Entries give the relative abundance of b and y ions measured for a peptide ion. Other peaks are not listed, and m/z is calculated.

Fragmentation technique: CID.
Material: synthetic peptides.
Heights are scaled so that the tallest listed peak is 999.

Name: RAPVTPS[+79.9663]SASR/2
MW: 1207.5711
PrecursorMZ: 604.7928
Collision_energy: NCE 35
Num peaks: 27
175.119 60 y1
228.146 150 b2
262.151 60 y2
263.161 20 b5++
294.113 20 y5++
325.198 20 b3
333.188 420 y3
342.639 20 y6++
393.163 40 y7++
395.186 20 b7++
424.267 390 b4
438.702 20 b8++
442.697 70 y8++
474.221 10 b9++
491.224 60 y9++
525.314 519 b5
526.742 180 y10++
587.219 999 y5
622.367 40 b6
684.271 300 y6
785.319 330 y7
789.365 20 b7
876.398 20 b8
884.387 90 y8
981.440 280 y9
1034.467 70 b10
1052.477 60 y10

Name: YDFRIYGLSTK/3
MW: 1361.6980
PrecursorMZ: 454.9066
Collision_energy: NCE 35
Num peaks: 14
279.098 120 b2
291.637 20 b4++
334.684 100 y6++
335.193 40 y3
348.179 20 b5++
429.711 70 b6++
448.277 20 y4
469.277 40 y8++
505.298 190 y5
542.811 999 y9++
582.267 20 b4
600.325 559 y10++
668.361 60 y6
695.351 50 b5

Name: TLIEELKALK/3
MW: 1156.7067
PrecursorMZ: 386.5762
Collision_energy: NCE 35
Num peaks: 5
215.139 90 b2
286.710 20 y5++
415.753 40 y7++
472.295 999 y8++
528.837 60 y9++

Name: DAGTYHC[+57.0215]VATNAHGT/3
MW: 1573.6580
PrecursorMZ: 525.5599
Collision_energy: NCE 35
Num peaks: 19
187.071 100 b2
244.093 10 b3
300.640 20 y6++
336.159 10 y7++
345.140 60 b4
385.183 20 y4
452.685 70 b8++
465.709 30 y9++
488.203 130 b9++
499.226 50 y5
508.204 70 b5
534.238 10 y10++
538.727 20 b10++
600.274 140 y6
615.770 250 y11++
666.294 70 y12++
671.311 100 y7
694.804 999 y13++
904.362 10 b8

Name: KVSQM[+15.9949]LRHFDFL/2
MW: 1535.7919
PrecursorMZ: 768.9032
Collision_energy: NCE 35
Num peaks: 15
541.266 62 y4
572.308 156 b9++
590.297 31 b5
629.822 999 b10++
655.322 187 y10++
678.325 156 y5
703.381 780 b6
704.856 343 y11++
834.426 94 y6
859.482 125 b7
947.510 62 y7
996.541 62 b8
1094.545 31 y8
1309.636 94 y10
1408.704 62 y11

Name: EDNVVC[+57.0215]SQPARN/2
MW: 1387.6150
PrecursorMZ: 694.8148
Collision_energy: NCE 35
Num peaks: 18
289.162 40 y2
359.120 20 b3
457.252 999 y4
458.188 250 b4
557.257 200 b5
572.780 30 y10++
585.310 100 y5
628.788 280 b11++
630.294 10 y11++
672.342 340 y6
717.287 50 b6
804.319 20 b7
832.373 599 y7
931.441 460 y8
932.378 559 b8
1030.510 50 y9
1100.468 40 b10
1256.569 20 b11

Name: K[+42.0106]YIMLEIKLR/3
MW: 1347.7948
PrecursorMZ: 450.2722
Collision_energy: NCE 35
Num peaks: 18
175.119 30 y1
208.653 10 y3++
265.195 300 y4++
288.203 140 y2
289.654 20 b4++
329.716 20 y5++
334.176 200 b2
386.258 130 y6++
416.298 220 y3
508.320 999 y8++
529.382 190 y4
578.301 70 b4
589.852 529 y9++
658.425 170 y5
691.385 50 b5
771.509 130 y6
820.427 90 b6
902.549 40 y7

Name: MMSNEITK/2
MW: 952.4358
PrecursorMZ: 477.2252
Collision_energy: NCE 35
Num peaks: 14
147.113 20 y1
248.160 40 y2
263.088 200 b2
350.120 30 b3
361.245 30 y3
411.705 50 y7++
464.163 10 b4
490.287 20 y4
593.206 20 b5
604.330 50 y5
691.362 999 y6
706.290 20 b6
807.338 30 b7
822.403 260 y7

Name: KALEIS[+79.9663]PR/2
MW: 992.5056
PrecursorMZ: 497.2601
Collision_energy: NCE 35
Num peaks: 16
175.119 80 y1
200.139 50 b2
272.172 999 y2
313.223 30 b3
341.152 20 y5++
410.204 50 b7++
433.213 50 y7++
439.170 150 y3
442.266 90 b4
552.254 80 y4
555.350 90 b5
681.297 40 y5
722.348 70 b6
794.381 130 y6
819.401 20 b7
865.418 190 y7

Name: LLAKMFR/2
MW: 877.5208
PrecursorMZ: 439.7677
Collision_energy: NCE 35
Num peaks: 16
175.119 40 y1
227.175 270 b2
279.178 10 b5++
291.165 50 y4++
298.213 60 b3
322.187 80 y2
326.684 480 y5++
352.712 10 b6++
383.226 340 y6++
426.307 30 b4
453.228 290 y3
557.348 30 b5
581.323 220 y4
652.360 999 y5
704.416 30 b6
765.444 50 y6